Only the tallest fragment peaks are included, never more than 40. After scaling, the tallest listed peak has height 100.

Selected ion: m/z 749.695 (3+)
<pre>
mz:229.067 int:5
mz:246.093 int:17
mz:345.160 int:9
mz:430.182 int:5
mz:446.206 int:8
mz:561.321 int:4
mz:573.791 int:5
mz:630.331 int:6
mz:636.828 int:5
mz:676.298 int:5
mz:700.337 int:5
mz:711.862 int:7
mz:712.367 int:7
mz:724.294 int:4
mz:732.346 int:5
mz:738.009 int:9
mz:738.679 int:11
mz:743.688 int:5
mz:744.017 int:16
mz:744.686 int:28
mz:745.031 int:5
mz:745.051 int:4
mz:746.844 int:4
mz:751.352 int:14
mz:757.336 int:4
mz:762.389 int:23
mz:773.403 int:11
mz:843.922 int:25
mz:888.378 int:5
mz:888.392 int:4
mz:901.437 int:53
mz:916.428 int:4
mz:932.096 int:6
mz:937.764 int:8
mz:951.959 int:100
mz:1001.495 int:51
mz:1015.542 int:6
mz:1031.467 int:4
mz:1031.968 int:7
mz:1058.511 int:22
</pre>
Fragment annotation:
y5+: 561.321
y7+: 773.403
y9+: 1015.542
y10++: 573.791
y11++: 630.331
y12++: 711.862
y13++: 762.389
y14++: 843.922
y15++: 901.437
y16++: 951.959
y17++: 1001.495
y18++: 1058.511
b2+: 246.093
b3+: 345.160
b4+: 446.206
b6+: 724.294
b2-NH3+: 229.067
prec-H2O+++: 743.688
prec-NH3+++: 744.017
y12++ iso1: 712.367
Best match: MNVTDYTYLMNKPDAITEK
ID confidence: 99%
Mods: none
Calculated monoisotopic mass: 2246.0599 Da
Cleavages seen: 12 of 18
Precursor neutral mass: 2246.063 Da
Residues whose order the peaks leave open: N11-K12, P13-D14, A15-K19

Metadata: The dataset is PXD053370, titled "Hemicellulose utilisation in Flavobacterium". Sample species: Flavobacterium sp. F52. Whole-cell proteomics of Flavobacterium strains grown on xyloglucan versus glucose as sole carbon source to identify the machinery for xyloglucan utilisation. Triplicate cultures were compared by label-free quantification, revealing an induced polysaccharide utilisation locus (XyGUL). Sample conditions: strain: DSM2064 (UW101); material: whole cells; medium: minimal A medium with xyloglucan. Proteins were cut into peptides with trypsin. Acquired on Orbitrap Fusion.